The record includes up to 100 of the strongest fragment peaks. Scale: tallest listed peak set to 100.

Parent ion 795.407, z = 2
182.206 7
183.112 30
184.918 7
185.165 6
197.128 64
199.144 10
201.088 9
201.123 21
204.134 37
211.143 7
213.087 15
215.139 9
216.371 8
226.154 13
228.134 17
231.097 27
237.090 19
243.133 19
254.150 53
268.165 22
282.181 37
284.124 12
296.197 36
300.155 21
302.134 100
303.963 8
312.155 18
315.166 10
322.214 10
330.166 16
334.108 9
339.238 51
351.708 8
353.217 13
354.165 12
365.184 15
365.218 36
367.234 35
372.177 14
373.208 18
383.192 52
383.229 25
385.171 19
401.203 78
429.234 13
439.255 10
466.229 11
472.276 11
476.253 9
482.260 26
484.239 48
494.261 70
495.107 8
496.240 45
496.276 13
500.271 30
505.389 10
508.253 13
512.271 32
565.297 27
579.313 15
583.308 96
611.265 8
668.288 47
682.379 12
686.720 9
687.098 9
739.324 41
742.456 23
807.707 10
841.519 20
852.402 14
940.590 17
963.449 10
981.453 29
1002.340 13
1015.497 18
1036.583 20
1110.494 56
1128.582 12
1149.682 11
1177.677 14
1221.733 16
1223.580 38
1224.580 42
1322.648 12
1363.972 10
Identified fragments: 204.134 = y2 +GK | 496.240 = y4 +YE | 611.265 = y5 +D | 668.288 = y6 +G | 739.324 = y7 +A | 852.402 = y8 +L | 981.453 = y9 +E | 1110.494 = y10 +E | 1223.580 = y11 +I | 1322.648 = y12 +V | 268.165 = b3 +LGP | 367.234 = b4 +V | 315.166 = y3-H2O | 963.449 = y9-H2O | 339.238 = a4 | 1224.580 = y11+i
Rank 1: LGPVIEELAGDYEGK [0.99]
Matched intensity: 24%; Bond coverage: 10 of 14; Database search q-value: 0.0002; Source protein: Thioredoxin 2 (trx2, Q8KE49); Neutral mass: 1588.799 Da

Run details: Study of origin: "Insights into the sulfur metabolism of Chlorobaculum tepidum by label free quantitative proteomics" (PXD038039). The specimen is from Chlorobaculum tepidum TLS. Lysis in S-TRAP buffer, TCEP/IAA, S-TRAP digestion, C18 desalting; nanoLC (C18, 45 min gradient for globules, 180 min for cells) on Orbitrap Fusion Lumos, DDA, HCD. The sample: material: whole cell lysate; time: 40 hours post incubation. Digestion: trypsin. Fragmentation was carried out by HCD.